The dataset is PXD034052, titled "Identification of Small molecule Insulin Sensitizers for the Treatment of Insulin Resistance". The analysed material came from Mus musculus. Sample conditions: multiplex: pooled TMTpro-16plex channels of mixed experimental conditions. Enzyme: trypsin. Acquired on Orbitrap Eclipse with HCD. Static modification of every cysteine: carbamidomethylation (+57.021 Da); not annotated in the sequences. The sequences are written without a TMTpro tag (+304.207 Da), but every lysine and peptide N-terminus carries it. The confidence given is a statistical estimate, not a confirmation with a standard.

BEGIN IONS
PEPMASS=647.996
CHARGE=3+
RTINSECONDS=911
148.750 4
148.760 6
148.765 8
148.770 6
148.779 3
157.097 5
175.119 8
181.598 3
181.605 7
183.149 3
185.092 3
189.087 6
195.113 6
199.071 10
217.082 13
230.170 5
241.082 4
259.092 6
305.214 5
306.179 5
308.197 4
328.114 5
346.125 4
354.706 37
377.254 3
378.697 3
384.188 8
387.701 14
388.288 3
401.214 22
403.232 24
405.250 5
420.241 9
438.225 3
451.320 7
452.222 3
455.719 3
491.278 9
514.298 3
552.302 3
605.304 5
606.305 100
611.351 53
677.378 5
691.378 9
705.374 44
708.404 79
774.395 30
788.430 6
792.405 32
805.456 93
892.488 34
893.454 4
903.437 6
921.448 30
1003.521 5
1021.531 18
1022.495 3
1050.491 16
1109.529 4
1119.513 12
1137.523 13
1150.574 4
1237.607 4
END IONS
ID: DADVSEESPPPLPER (prob. 0.99)
Mods: only the fixed ones | Formula: C77[13C]7H133N19[15N]2O31 | Cleavages seen: 13 of 14 | Protein match: Tyrosine-protein phosphatase non-receptor type 12 (Ptpn12, P35831) | Residues: 666-680 | Precursor neutral mass: 1940.966 Da | Residues whose order the peaks leave open: P13-E14
Marked peaks: y1 175.119 | y3 401.214 | y4 514.298 | y5 611.351 | y5^2 306.179 | y6 708.404 | y6^2 354.706 | y7 805.456 | y7^2 403.232 | y8 892.488 | y9 1021.531 | y10 1150.574 | y11 1237.607 | b1 420.241 | b2 491.278 | b3 606.305 | b4 705.374 | b5 792.405 | b6 921.448 | b7 1050.491 | b8 1137.523 | y3-17 384.188 | y6-17 691.378 | y7-17 788.430 | y9-18 1003.521 | b5-18 774.395 | b6-18 903.437 | b8-18 1119.513 | a4 677.378 | a6 893.454 | a7 1022.495 | a8 1109.529 | SP-28 internal 157.097 | SP internal 185.092 | SE-28 internal 189.087 | PP internal 195.113 | SE-18 internal 199.071 | SE internal 217.082 | EE-18 internal 241.082 | EE internal 259.092 | PPL internal 308.197 | SEE-18 internal 328.114 | SEE internal 346.125 | PPPL internal 405.250 | whole tag 305.214